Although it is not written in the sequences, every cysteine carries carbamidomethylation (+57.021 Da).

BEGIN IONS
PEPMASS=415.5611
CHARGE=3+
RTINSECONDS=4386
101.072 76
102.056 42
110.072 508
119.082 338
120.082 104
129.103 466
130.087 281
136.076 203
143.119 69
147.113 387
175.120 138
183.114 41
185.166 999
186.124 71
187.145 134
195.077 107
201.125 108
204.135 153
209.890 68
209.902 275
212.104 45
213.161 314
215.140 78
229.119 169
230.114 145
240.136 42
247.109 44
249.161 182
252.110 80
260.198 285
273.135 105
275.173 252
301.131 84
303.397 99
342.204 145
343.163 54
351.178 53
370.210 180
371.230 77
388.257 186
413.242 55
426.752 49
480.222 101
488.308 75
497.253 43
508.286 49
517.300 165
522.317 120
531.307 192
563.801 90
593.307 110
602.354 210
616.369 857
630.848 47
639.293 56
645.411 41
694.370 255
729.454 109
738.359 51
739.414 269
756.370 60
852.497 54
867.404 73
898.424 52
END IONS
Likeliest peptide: TQYIHNVELK
Posterior probability: 0.99
Close rivals: n/a
Chemical formula: C56H89N15O17 | Mass error: +4.3 ppm | Bonds covered: 7 of 9 | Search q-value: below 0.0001
Assignments:
ion	m/z
imm H	110.07
y1-H2O	129.10
y1	147.11
y2	260.20
y1-NH3	130.09
y6	739.41
y5	602.35
imm Y	136.08
y6 2+	370.21
b2	230.11
VEL internal	342.20
HNVE internal	480.22
y9-NH3 2+	563.80
y3-H2O	371.23
imm Q	101.07
y4	488.31
y7	852.50
NVE internal	343.16
HNV internal	351.18
y7 2+	426.75
y8 2+	508.29
b2-H2O	212.10
imm E	102.06
Probably co-isolated: VIVEIAGK [z=2] - y2 204.14, b2 213.16, y3 275.17, y4 388.26, y5 517.30, y6 616.37, y7 729.45

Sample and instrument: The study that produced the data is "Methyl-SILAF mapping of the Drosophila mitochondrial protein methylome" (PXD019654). The material is from Drosophila melanogaster. The study maps mitochondrial protein methylation in Drosophila larvae using stable isotope labelling of amino acids in flies (methyl-SILAF) on holidic food. These runs appear to test whether folate species contribute methyl groups to proteins: larvae were fed heavy-labelled serine and total lysates were compared with a background run. Enzyme used for proteolysis: trypsin. Fragmentation type: HCD.